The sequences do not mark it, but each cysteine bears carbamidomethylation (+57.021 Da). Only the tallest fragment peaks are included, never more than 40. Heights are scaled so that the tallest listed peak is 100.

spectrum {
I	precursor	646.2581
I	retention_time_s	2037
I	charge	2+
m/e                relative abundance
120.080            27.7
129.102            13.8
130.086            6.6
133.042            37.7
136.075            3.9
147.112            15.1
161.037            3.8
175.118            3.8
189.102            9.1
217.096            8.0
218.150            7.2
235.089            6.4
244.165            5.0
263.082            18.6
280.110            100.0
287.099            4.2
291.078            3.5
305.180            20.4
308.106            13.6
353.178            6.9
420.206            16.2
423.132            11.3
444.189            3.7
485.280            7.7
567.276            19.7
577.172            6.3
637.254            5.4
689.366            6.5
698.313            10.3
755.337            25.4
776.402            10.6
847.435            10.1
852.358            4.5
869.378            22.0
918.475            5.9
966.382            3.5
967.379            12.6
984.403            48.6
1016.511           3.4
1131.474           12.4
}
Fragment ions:
- 120.080: immonium F
- 129.102: y1-H2O
- 130.086: y1-NH3
- 133.042: a1
- 147.112: y1
- 218.150: y2
- 280.110: a2
- 287.099: int(DNG)
- 305.180: y3
- 308.106: b2
- 420.206: y4
- 423.132: b3
- 567.276: y5
- 577.172: b5-NH3
- 637.254: precursor-H2O++
- 698.313: y6
- 755.337: y7
- 852.358: y8-NH3
- 869.378: y8
- 967.379: y9-NH3
- 984.403: y9
- 1131.474: y10
Ranking:
* CFDNGMFDSAK (0.99)
Chemical formula: C54H78N14O19S2; Calculated mass: 1290.5009 Da; Precursor error: +0.6 ppm; Share of listed intensity explained: 79%; Bond coverage: 10 of 10; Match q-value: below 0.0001; Source protein: Probable clathrin heavy chain 1 (chc-1, P34574); Taxon: Caenorhabditis elegans; Precursor neutral mass: 1290.502 Da; Order not fixed by the main ion series: none

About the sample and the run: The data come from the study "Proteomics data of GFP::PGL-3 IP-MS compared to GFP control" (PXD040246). Species: Caenorhabditis elegans. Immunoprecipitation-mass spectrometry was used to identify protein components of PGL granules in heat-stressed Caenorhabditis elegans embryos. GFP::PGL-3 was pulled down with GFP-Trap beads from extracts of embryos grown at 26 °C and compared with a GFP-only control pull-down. Digested with trypsin. The measurements used Orbitrap Exploris 480 as the mass spectrometer and HCD for fragmentation.